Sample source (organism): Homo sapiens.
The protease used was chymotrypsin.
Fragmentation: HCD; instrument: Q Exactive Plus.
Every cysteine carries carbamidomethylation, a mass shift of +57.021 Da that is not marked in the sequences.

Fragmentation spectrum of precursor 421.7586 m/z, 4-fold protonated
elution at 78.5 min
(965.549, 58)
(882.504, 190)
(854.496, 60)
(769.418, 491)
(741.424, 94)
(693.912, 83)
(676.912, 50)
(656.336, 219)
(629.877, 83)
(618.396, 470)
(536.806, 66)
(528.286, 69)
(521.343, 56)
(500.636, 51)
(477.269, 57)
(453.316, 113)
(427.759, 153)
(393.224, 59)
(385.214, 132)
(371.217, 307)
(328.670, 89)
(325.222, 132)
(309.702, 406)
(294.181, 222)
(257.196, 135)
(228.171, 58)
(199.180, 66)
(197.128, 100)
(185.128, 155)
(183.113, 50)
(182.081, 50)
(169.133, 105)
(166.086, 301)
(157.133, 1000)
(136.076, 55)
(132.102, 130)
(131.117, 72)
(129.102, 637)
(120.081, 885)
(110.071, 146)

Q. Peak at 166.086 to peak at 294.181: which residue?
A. The two peaks differ by 128.095; this matches lysine (K), residue mass 128.095.

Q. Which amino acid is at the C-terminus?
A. Phenylalanine, symbol F.

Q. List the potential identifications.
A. {"AILQERELLPVKKF": "firm"}

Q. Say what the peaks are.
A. 120.081 (imm(F)), 157.133 (a2), 166.086 (y1), 169.133 (int(PV-CO)), 185.128 (b2), 197.128 (int(PV)), 228.171 (int(VK)), 257.196 (int(KK)), 294.181 (y2), 309.702 (y5^2), 325.222 (int(PVK)), 453.316 (int(PVKK)), 477.269 (b8^2), 500.636 (y12^3), 521.343 (y4), 618.396 (y5), 629.877 (y10^2), 693.912 (y11^2)

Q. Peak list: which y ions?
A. y1, y2, y4, y5, y10, y11 and y12.